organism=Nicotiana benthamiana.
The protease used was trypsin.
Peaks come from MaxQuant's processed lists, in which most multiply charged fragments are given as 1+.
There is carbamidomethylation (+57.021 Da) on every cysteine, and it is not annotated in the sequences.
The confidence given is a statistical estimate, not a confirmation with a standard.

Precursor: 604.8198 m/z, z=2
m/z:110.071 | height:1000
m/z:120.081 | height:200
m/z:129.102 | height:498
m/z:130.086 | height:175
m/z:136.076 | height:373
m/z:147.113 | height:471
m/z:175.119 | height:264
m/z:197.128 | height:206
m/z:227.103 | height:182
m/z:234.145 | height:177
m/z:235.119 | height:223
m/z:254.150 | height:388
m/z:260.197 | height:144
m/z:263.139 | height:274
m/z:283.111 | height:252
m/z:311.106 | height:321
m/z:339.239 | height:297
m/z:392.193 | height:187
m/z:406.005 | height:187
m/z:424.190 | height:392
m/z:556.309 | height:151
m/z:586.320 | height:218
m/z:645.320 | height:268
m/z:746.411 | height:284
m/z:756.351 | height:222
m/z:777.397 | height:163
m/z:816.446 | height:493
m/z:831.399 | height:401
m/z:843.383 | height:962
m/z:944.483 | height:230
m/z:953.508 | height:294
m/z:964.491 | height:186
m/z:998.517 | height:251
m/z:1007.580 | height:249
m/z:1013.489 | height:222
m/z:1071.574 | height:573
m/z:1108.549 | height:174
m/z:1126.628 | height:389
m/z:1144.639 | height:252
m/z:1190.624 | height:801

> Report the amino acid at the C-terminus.
The residue is lysine (K).

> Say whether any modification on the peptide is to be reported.
Yes. Reportable: oxidation on M7.

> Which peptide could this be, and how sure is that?
- HPEVPLM(ox)EIK [near certain]

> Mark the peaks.
110.07 is imm H, 129.10 is y(1)-H2O, 130.09 is y(1)-NH3, 147.11 is y(1), 235.12 is b(2), 260.20 is y(2), 746.41 is y(6), 1007.58 is y(9)-CH4SO, 1071.57 is y(9)

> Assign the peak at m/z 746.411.
The ion observed at m/z 746.411 is y(6). It represents the last 6 residues (PLMEIK), charge 1+.

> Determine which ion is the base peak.
The ion observed at m/z 110.071 is imm H. It represents the immonium ion of histidine.